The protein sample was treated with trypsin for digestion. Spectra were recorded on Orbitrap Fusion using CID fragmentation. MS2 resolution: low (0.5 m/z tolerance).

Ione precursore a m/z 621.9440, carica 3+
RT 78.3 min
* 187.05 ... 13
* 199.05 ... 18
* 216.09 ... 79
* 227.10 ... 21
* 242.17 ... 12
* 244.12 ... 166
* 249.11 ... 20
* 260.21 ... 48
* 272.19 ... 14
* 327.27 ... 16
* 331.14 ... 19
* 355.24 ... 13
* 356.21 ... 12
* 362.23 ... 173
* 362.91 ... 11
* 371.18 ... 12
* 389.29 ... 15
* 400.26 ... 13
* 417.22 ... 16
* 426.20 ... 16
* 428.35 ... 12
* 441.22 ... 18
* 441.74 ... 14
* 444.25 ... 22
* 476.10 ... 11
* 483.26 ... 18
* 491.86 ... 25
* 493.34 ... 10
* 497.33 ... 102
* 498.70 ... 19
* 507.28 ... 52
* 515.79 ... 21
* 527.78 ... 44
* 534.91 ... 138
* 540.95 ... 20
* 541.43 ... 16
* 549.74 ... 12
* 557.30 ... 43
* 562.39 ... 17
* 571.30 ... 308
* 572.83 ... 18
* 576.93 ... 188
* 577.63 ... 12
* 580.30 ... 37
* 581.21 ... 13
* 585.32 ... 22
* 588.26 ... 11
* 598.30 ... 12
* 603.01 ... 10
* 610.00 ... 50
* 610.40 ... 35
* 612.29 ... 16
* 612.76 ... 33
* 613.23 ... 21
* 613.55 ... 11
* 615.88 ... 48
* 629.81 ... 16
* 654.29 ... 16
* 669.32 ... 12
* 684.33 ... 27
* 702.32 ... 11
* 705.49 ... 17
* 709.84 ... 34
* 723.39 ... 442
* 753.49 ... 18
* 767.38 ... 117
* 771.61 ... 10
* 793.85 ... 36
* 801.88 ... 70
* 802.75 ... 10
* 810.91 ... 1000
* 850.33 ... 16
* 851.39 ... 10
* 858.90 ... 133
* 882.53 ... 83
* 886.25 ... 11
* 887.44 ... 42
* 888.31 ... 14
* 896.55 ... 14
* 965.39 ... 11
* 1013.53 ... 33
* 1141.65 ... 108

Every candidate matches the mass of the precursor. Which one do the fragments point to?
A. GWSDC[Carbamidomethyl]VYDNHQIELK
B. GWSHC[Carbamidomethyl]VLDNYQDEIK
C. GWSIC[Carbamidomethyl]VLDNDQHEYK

A fits best.

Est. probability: 99%
Annotation:
y13++ 810.91
y9-H2O++ 571.30
b2 244.12
y6 or y12++ 767.38
y9-H2O 1141.65
a2 216.09
y13-H2O++ 801.88
y2 260.21
y9++ 580.30
b13-H2O++ 793.85
y11++ 709.84